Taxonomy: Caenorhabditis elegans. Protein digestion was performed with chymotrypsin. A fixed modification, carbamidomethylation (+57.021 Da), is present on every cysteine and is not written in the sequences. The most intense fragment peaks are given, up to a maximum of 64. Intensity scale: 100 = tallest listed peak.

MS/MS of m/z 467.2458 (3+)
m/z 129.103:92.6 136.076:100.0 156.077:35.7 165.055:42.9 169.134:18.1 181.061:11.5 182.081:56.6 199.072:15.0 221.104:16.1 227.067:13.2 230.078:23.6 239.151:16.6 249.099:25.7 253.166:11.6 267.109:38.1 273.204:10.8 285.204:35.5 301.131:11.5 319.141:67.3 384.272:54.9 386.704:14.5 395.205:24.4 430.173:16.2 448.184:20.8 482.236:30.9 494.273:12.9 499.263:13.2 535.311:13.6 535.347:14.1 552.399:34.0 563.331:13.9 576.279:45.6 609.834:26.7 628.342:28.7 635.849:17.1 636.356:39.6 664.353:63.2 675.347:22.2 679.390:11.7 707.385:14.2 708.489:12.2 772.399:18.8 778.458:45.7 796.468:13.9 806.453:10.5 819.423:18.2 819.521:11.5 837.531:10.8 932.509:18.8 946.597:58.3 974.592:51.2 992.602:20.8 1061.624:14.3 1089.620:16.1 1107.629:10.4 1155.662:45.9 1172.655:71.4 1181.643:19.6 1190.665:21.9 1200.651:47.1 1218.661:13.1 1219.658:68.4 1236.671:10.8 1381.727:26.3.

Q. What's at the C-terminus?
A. Y, that is, tyrosine.

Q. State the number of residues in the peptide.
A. A total of 11 residues.

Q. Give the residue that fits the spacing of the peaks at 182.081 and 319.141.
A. The interval measures 137.060 and matches histidine (H), residue mass 137.059.

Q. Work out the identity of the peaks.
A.
ion	m/z
y1 +Y	182.081
y2 +H	319.141
y3 +E	448.184
y4 +K	576.279
y5 +V	675.347
y6 +P	772.399
y6++	386.704
y9 +VRK	1155.662
y10++ +D	635.849
b5	628.342
b10	1218.661
b10++	609.834
y2-H2O	301.131
y3-H2O	430.173
b2-H2O	227.067
b4-H2O	482.236
b6-H2O	707.385
b7-H2O	806.453
b10-H2O	1200.651
a10	1190.665
int(VRK)	384.272
int(KEH)	395.205
int(VKEH)	494.273
Y immonium	136.076

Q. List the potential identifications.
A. {"EDVRKPVKEHY": "90%"}

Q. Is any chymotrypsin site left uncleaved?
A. No site was missed.

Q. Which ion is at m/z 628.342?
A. The peak at m/z 628.342 is the ion b5, which here means the first 5 residues (EDVRK), charge 1+.

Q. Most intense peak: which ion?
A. mz=136.076; ion=Y immonium; description=the immonium ion of tyrosine

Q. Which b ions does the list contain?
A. b5 and b10.